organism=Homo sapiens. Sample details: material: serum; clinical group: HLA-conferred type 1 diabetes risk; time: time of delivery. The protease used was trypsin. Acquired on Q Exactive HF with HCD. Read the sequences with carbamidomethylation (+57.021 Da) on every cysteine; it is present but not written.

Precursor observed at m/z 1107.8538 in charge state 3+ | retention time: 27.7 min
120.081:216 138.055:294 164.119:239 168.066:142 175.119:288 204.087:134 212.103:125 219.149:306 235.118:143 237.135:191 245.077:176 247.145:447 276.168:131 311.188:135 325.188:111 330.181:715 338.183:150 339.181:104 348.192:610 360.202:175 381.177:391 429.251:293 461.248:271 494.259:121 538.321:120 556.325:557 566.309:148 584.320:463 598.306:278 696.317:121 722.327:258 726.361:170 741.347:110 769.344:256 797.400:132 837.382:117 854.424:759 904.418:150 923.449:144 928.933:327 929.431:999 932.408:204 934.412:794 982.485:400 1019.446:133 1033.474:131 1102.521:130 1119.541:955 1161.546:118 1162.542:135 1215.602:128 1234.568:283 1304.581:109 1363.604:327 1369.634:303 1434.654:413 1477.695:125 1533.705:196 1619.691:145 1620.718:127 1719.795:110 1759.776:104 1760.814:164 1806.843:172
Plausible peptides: {"VFTVHPNLCFHYSWVAEDHQGAQHTANR": "very high"}
Precursor mass error: +2.2 ppm
Cleavages seen: 19 of 27
Species: Homo sapiens
Precursor neutral mass: 3320.540 Da
Stretches of unproven order: V1-F2, V4-H5, P6-F10, H11-Y12, A26-N27
Matched peaks: 175.119: y1 +R; 360.202: y3 +AN; 461.248: y4 +T; 598.306: y5 +H; 726.361: y6 +Q; 797.400: y7 +A; 854.424: y8 +G; 982.485: y9 +Q; 1119.541: y10 +H; 1234.568: y11 +D; 1363.604: y12 +E; 1434.654: y13 +A; 1533.705: y14 +V; 1719.795: y15 +W; 1806.843: y16 +S; 247.145: b2 +VF; 348.192: b3 +T; 584.320: b5 +VH; 1215.602: b10; 1102.521: y10-NH3; 330.181: b3-H2O; 429.251: b4-H2O; 566.309: b5-H2O; 219.149: a2; 556.325: a5; 212.103: internal PN; 235.118: internal HP; 237.135: internal VH; 245.077: internal ED; 325.188: internal PNL; 338.183: internal TVH; 769.344: internal PNLCFH; 120.081: imm(F)